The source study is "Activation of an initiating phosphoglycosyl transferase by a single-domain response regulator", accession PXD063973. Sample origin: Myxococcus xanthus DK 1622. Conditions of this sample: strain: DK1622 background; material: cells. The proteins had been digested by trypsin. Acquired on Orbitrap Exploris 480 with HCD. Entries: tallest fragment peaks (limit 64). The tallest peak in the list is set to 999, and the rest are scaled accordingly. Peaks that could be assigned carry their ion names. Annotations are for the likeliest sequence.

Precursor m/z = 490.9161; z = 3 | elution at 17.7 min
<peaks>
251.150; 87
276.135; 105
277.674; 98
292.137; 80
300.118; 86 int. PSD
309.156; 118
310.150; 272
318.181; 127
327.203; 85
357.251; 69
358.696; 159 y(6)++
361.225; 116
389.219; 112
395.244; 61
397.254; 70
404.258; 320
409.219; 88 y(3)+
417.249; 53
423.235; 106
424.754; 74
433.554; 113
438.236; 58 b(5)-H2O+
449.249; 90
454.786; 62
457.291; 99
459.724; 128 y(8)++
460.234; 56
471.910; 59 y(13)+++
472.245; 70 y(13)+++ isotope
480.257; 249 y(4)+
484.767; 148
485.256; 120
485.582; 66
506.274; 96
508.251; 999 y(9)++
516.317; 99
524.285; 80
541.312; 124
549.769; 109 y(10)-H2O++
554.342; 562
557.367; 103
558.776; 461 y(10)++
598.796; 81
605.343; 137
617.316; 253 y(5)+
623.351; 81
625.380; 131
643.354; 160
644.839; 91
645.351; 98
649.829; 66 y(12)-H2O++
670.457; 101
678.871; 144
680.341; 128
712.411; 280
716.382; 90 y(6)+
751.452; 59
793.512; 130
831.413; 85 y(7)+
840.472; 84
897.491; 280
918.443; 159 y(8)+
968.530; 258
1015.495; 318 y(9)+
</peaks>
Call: GPSLTPSDVHAYAR, 99%
PTMs: none | Chemical formula: C64H99N19O21 | Theoretical neutral mass: 1469.7263 Da | Precursor error: +0.1 ppm | Bonds covered: 9 of 13 | From protein: glutathione transferase (MXAN_1427, Q1DCD9) | Protein's organism: Myxococcus xanthus | Peptide ends: one end was not made by the enzyme | Order not shown by the fragments: P2-L4, Y12-R14